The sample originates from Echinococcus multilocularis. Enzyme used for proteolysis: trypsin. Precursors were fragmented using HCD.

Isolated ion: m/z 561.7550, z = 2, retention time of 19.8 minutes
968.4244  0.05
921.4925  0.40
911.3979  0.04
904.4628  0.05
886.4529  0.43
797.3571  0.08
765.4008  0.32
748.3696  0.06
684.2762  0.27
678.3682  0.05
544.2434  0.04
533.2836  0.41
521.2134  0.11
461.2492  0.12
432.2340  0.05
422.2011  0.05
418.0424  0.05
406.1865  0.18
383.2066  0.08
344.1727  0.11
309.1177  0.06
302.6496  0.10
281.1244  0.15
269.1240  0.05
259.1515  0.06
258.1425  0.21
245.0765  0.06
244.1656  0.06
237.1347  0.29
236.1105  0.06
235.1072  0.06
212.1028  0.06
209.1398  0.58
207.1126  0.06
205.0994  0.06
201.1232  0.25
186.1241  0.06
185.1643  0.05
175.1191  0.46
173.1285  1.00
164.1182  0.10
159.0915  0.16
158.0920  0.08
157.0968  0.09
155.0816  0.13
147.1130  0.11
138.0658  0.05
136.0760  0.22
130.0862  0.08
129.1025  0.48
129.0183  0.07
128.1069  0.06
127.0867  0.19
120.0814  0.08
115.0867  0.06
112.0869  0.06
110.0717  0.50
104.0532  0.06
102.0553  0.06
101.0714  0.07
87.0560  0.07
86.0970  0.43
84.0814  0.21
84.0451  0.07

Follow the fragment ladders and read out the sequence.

Precursor (2+) at m/z 561.7550: neutral mass 1121.495 Da.

y ladder, read from the C-terminal end, beginning with water plus a proton (19.018):
y1 175.1191: +156.1013 = R
y3 406.1865: +231.0674 = a gap that may be A + C(+57.02) (this step gives no order)
y4 521.2134: +115.0269 = D
y5 684.2762: +163.0628 = Y
y6 797.3571: +113.0809 = L/I
y7 911.3979: +114.0408 = N
y8 968.4244: +57.0265 = G
Last y -> MH+ (whole peptide): 154.08 = a gap that may be G + P (this step gives no order)

b series, N-terminal end first, starting from the mass of a proton (1.007):
b2 155.0816: +154.0743 = a gap that may be G + P (this step gives no order)
b3 212.1028: +57.0212 = G

The steps fix (154.0743 Da)GNLYD(231.0674 Da)R, where a mass stands for residues that they leave open. Each L may be isoleucine.

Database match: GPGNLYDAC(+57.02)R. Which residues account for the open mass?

GP accounts for the 154.0743 gap (calc. 154.074).
AC(+57.02) accounts for the 231.0674 gap (calc. 231.068).
Whole peptide: calculated 1121.492 Da, measured 1121.495.

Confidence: near certain
Explained peaks: 86.10: L/I immonium, 87.06: N immonium, 112.09: R-17 immonium, 127.09: a2, 136.08: Y immonium, 155.08: b2, 158.09: y1-17, 175.12: y1, 212.10: b3, 269.12: internal PGN, 309.12: b4-17, 406.19: y3, 422.20: b5-17, 521.21: y4, 684.28: y5, 797.36: y6, 911.40: y7, 968.42: y8